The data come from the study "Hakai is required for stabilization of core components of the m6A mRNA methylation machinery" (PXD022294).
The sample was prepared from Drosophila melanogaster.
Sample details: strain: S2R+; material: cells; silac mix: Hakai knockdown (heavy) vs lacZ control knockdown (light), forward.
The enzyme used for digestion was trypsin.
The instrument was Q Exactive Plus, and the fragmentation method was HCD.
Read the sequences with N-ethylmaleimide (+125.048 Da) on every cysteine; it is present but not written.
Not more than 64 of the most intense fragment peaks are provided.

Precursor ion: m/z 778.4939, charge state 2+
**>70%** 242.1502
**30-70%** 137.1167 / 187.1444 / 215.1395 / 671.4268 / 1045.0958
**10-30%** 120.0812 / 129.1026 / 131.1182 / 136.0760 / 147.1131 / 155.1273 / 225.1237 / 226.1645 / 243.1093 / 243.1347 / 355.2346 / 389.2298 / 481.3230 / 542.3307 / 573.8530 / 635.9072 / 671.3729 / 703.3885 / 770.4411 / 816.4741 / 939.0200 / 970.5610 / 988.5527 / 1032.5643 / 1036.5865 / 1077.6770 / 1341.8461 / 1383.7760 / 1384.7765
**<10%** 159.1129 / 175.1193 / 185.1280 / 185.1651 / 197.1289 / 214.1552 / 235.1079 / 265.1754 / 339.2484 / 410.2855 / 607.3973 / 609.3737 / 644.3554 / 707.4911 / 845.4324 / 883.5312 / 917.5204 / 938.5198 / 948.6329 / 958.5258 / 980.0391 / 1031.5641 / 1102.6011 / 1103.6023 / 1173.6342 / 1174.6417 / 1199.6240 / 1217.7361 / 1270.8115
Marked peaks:
155.13: y1 +K(+8.01)
226.16: y2 +A
339.25: y3 +I
410.29: y4 +A
481.32: y5 +A
707.49: y7 +LI
948.63: y9 +QL
1077.68: y10 +E
607.40: y11^2 +K(+8.01)
1270.81: y12 +G
635.91: y12^2
1341.85: y13 +A
671.43: y13^2
215.14: b2 +TI
573.85: b11^2
1217.74: b12 +A
609.37: b12^2
137.12: y1-H2O
197.13: b2-H2O
187.14: a2
242.15: internal IAG
265.18: internal AGK(+8.01)
355.23: internal QLL
Candidates:
#1 TIAGK(+8.01)EQLLIAAIAK(+8.01) 0.99
Modified residues: a heavy SILAC label on K5 and a heavy SILAC label on K15; Molecular formula: C58[13C]12H126N14[15N]4O20; Monoisotopic mass: 1554.9680 Da; Precursor error: +3.4 ppm; Share of listed intensity explained: 44%; Cleavages seen: 11 of 14; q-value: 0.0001; Neutral mass: 1554.973 Da